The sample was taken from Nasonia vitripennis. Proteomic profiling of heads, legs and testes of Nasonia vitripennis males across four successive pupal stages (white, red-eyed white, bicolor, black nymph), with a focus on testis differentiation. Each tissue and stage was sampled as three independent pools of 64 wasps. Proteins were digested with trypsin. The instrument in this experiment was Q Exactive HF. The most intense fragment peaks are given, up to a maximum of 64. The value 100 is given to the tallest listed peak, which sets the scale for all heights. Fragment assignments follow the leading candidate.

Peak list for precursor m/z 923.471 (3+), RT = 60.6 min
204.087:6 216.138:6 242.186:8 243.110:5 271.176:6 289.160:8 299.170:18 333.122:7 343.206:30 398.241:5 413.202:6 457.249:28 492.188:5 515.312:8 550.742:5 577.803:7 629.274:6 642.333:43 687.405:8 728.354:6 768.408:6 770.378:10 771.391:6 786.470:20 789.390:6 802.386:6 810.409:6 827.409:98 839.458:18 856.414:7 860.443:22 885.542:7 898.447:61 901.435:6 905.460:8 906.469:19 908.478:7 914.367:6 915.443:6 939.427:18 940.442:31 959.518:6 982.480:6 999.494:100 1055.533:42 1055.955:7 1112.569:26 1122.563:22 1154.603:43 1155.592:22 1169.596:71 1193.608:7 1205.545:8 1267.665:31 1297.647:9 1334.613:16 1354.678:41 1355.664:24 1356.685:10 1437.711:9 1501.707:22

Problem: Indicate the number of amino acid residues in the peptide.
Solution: 27 residues.

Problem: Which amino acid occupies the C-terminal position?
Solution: Arginine (R).

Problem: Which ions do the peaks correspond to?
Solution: 343.206: y3 | 457.249: y4 | 642.333: y6 | 770.378: y7 | 827.409: y8 | 898.447: y9 | 999.494: y10 | 1112.569: y11 | 1169.596: y12 | 1297.647: y13 | 1354.678: y14 | 1501.707: y15 | 299.170: b3 | 839.458: b8 | 1055.533: b10 | 1154.603: b11 | 577.803: b11(2+) | 1267.665: b12 | 982.480: y10-NH3 | 1437.711: y15-CH4SO | 908.478: b9-H2O | 271.176: a3 | 242.186: int. LK | 243.110: int. QN | 333.122: int. M[Oxidation]GQ | 413.202: int. PTDV | 629.274: int. PTDVSE

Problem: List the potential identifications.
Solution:
- ANLKPTDVSEVIM[Oxidation]GQGLTAGQGQNPAR (99%)

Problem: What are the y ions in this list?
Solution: y3, y4, y6, y7, y8, y9, y10, y11, y12, y13, y14 and y15.

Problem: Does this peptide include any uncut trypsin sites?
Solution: Missed sites: 0.